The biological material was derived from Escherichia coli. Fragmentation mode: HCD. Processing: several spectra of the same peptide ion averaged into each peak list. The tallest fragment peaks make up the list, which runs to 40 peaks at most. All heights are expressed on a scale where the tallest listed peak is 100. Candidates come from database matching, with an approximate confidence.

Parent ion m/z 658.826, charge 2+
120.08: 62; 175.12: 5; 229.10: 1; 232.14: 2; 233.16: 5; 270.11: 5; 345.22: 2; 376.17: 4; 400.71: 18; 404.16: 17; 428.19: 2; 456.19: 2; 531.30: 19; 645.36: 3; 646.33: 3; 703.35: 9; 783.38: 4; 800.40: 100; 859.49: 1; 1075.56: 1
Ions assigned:
ion	m/z
y7	800.40
Imm-F	120.08
y4	531.30
y7++	400.71
b3	404.16
y6	703.35
y1	175.12
int(PGD)	270.11
a3	376.17
y7-NH3	783.38
y5	646.33
y2	232.14
int(PGDW)	456.19
y3	345.22
a2	229.10
Best match: C[+39.9949]LFIPGDWLGR [confident, 99%]
PTMs: cyclised carbamidomethylation on C1
Theoretical neutral mass: 1315.6383 Da
Explained intensity: 96%
Cleavages seen: 8 of 10
From protein: Regulatory ATPase RavA (ravA, P31473)